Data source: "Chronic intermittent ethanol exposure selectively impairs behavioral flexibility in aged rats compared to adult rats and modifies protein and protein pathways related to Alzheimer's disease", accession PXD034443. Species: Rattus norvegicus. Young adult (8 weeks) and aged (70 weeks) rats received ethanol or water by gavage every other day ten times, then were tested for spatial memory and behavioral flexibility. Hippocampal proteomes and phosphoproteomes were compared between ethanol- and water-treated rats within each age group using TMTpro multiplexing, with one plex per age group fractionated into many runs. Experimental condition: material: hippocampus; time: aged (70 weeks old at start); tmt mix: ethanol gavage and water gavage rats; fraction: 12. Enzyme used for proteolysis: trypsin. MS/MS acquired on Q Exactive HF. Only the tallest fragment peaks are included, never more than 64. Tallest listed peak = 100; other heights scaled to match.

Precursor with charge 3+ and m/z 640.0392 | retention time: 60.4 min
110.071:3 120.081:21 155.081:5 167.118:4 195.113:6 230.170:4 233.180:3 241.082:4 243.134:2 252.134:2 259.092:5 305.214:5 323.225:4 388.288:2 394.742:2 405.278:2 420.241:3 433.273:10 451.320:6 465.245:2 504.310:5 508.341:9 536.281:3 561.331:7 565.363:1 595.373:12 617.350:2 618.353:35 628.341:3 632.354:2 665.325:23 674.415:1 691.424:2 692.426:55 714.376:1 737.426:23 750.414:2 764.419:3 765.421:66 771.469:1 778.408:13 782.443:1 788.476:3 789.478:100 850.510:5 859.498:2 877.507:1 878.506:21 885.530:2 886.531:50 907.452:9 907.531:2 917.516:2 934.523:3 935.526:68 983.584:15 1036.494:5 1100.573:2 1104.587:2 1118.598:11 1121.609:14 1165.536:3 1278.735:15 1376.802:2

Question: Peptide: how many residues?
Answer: 14 residues in total.

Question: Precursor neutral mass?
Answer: Taking the proton mass 1.00728 off the m/z and then multiplying by 3 gives 1917.096 Da.

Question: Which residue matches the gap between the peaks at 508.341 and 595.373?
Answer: The peaks are 87.032 apart, matching serine (S) with residue mass 87.032.

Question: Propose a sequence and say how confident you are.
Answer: [+304.2071]-QAGGFLGPPPPSGK[+304.2071]
Confidence: 0.99

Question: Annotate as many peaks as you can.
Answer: 120.08 immonium F, 155.08 int(GP), 167.12 int(PP-CO), 195.11 int(PP), 252.13 int(GPP), 305.21 intact tag, 405.28 a1, 433.27 b1, 451.32 y1, 504.31 b2, 508.34 y2, 561.33 b3, 595.37 y3, 618.35 b4, 674.42 y4-H2O, 692.43 y4, 737.43 a5, 765.42 b5, 771.47 y5-H2O, 789.48 y5, 850.51 a6, 878.51 b6, 886.53 y6, 907.53 a7, 917.52 b7-H2O, 935.53 b7, 983.58 y7

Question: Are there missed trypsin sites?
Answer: None present.